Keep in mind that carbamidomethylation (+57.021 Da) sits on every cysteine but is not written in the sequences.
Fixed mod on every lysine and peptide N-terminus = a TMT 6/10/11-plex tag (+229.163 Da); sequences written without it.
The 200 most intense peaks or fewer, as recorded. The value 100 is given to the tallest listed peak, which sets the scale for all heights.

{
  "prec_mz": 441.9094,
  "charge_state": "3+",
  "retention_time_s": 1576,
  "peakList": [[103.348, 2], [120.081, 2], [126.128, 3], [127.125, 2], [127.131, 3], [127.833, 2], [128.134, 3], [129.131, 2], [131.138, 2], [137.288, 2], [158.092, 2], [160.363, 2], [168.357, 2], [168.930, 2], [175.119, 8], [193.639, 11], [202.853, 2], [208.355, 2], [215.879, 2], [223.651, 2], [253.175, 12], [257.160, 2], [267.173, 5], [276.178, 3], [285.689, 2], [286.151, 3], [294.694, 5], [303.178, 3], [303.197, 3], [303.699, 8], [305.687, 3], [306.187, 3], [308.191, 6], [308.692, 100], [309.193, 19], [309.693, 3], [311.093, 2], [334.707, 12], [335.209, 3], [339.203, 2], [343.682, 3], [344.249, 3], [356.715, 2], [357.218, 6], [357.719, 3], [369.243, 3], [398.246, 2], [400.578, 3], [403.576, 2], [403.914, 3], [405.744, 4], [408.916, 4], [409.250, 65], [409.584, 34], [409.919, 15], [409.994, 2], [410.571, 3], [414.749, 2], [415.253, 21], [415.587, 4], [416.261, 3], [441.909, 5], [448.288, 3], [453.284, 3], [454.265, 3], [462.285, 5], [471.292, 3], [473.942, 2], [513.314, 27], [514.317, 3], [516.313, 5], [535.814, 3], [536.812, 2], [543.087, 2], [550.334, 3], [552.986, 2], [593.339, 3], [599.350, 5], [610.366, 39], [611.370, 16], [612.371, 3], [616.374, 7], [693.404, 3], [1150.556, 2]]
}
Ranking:
* RFT[Phospho]PPIQR, near certain
Modified residues: phosphorylation on T3
Formula: C54[13C]4H96N16[15N]O16P
Calculated mass: 1322.7063 Da
Error: +0.0 ppm
Explained intensity: 71%
Cleavages seen: 6 of 7
Protein's organism: Danio rerio
Stretches of unproven order: P5-I6
Peaks accounted for: immonium F = 120.081; reporter ion = 126.128; reporter ion = 127.125; reporter ion = 127.131; reporter ion = 128.134; reporter ion = 129.131; reporter ion = 131.138; y1-NH3 = 158.092; y1 = 175.119; b1²⁺ = 193.639; y4²⁺ = 257.160; b2²⁺ = 267.173; y2-NH3 = 286.151; y2 = 303.178; y5²⁺ = 305.687; b3-H3PO4²⁺ = 308.692; b3-H3PO4²⁺ isotope = 309.193; b3-H3PO4²⁺ 2nd isotope = 309.693; int PIQ = 339.203; b4-H3PO4²⁺ = 357.218; b4-H3PO4²⁺ isotope = 357.719; b5-H3PO4²⁺ = 405.744; parent-H3PO4³⁺ = 409.250; parent-H3PO4³⁺ isotope = 409.584; parent-H3PO4³⁺ 2nd isotope = 409.919; parent³⁺ = 441.909; b6-H3PO4²⁺ = 462.285; y4 = 513.314; y4 isotope = 514.317; b2-NH3 = 516.313; y5-NH3 = 593.339; y5 = 610.366; y5 isotope = 611.370; y5 2nd isotope = 612.371; b3-H3PO4 = 616.374; y6-H3PO4 = 693.404

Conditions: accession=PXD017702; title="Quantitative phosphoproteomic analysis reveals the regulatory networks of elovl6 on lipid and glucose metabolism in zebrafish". organism=Danio rerio. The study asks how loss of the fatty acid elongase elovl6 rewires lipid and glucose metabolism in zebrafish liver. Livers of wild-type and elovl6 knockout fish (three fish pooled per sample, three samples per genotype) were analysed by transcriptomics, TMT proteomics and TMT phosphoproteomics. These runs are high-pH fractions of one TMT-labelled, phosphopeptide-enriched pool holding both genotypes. The peptides come from proteins digested with trypsin. Fragmentation was carried out by HCD, with Q Exactive Plus as the instrument.